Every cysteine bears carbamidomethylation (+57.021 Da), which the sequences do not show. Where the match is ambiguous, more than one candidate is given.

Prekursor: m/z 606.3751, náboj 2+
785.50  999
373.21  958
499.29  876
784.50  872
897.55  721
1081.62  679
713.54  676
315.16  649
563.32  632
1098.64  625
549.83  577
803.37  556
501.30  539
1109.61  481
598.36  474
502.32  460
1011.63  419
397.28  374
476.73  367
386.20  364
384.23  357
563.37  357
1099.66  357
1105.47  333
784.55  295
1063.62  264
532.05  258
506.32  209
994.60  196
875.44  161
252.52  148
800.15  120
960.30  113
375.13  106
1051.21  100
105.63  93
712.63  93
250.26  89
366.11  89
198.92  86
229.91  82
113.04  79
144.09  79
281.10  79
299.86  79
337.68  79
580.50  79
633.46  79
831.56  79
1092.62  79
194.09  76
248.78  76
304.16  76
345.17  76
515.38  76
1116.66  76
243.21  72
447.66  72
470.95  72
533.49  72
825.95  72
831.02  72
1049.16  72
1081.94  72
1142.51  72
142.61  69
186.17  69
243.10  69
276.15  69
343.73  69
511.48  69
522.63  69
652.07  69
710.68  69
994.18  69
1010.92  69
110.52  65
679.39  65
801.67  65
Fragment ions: y3 = 373.21; b5 = 499.29; y7 = 784.50; y10-NH3 = 1081.62; b3 = 315.16; y10 = 1098.64; y10²⁺ = 549.83; y4 = 501.30; y9 = 1011.63; internal LALV = 397.28; internal SNLA = 386.20; y7-NH3²⁺ = 384.23; y9²⁺ = 506.32; y9-NH3 = 994.60
Peptide call: LSNLALVKPEK (99%)
Matched intensity: 41% | Backbone bonds with an ion: 7 of 10

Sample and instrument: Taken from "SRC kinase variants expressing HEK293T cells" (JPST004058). The sample was sourced from Homo sapiens. The proteins had been digested by trypsin.